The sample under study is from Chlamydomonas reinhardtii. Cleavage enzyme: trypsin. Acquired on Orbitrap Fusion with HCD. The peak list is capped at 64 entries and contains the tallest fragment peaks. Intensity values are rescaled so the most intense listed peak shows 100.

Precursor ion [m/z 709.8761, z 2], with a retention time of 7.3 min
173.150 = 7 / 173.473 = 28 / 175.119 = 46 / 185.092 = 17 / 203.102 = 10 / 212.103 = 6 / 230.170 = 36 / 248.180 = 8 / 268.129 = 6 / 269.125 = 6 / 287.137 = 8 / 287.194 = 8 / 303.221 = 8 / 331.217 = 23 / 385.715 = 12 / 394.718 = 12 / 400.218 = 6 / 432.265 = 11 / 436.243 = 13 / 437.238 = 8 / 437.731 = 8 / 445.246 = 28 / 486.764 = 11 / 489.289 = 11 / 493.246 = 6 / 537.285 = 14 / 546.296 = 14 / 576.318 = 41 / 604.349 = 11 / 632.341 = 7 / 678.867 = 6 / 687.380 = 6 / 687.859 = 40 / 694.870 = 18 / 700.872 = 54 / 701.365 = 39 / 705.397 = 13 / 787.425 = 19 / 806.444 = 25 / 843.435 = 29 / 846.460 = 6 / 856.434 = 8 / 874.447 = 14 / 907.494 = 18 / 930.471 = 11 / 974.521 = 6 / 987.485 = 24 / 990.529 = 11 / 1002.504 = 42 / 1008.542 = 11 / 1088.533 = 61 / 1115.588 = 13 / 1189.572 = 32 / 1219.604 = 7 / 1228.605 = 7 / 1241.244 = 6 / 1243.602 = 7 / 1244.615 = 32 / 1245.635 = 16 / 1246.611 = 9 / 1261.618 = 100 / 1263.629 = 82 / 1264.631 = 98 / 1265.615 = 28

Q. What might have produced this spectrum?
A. [TMT6plex]-TTGSPNSQIER (0.99)

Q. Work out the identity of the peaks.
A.
y10	1088.533
precursor-H2O^2+	700.872
y1	175.119
b8	1002.504
b4	576.318
precursor-NH3^2+	701.365
whole tag	230.170
b10	1244.615
y7	843.435
y9	987.485
b1	331.217
b6	787.425
b7	874.447
b9	1115.588
y8	930.471
b3	489.289
b2	432.265
a1	303.221
y2-NH3	287.137
b7-H2O	856.434
y5	632.341
y3-NH3	400.218

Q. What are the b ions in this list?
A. b1, b2, b3, b4, b6, b7, b8, b9 and b10.

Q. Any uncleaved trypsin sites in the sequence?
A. Zero.

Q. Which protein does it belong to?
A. acylphosphatase (CHLRE_12g541850v5, A0A2K3D6U7), residues 67 to 77.